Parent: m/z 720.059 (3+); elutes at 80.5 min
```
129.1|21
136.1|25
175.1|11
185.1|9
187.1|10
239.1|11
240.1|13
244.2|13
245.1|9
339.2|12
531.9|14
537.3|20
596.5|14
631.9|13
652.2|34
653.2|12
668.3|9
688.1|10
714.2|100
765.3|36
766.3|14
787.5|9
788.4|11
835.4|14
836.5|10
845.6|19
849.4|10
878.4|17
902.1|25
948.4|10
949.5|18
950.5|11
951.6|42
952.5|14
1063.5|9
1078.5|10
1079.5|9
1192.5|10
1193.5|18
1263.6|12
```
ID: QQVLNRLIDEALLDQYAR (very strong)
Mods: none; Calculated mass: 2157.1542 Da; Share of listed intensity explained: 81%; Bond coverage: 12 of 17; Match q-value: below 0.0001; Precursor neutral mass: 2157.155 Da
Matched peaks: {"b2++": 129.1, "Imm-Y": 136.1, "y1": 175.1, "b2-H2O": 239.1, "b2-NH3": 240.1, "b3-NH3": 339.2, "b9-H2O++": 531.9, "y4": 537.3, "b10-H2O++": 596.5, "b11-H2O++": 631.9, "y5": 652.2, "y5 M+1": 653.2, "precursor-H2O+++": 714.2, "y6": 765.3, "y6 M+1": 766.3, "y13++": 788.4, "b7-NH3": 835.4, "y14++": 845.6, "y7": 878.4, "y15++": 902.1, "y8": 949.5, "y8 M+1": 950.5, "y16++": 951.6, "b9-NH3": 1063.5, "y9": 1078.5, "b10-NH3": 1192.5, "y10": 1193.5}

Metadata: Enzyme used for proteolysis: trypsin. These are HCD spectra acquired on Orbitrap Fusion. Low-resolution MS/MS; allow 0.5 m/z on fragment masses.